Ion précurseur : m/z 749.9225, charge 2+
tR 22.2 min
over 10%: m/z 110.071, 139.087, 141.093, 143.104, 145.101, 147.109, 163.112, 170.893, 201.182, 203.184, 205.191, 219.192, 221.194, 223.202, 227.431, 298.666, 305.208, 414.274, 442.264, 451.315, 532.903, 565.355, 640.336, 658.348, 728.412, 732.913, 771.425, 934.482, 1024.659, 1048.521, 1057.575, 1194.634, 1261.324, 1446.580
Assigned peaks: 658.348 = b3, 442.264 = b1, 414.274 = a1, 451.315 = y1, 305.208 = intact tag, 110.071 = Imm-H, 771.425 = b4, 1057.575 = y6, 640.336 = b3-18, 728.412 = y3, 1048.521 = b6, 565.355 = y2, 934.482 = b5
Peptide call: [iTRAQ8plex]-HSEIYNK[iTRAQ8plex] (98%)
Modifications: an iTRAQ 8-plex tag on the N-terminus and an iTRAQ 8-plex tag on K7
Molecular formula: C53[13C]14H107N17[15N]2O19
Mass error: -6.4 ppm
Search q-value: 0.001
Precursor neutral mass: 1497.830 Da

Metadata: The sample was taken from Capra hircus. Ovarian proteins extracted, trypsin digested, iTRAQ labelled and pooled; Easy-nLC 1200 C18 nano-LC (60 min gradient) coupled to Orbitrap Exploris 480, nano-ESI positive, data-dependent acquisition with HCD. Recorded for this sample: strain: Anhui white goat; material: ovary; itraq mix: prepubertal and pubertal ovaries. The peptides result from digestion with trypsin.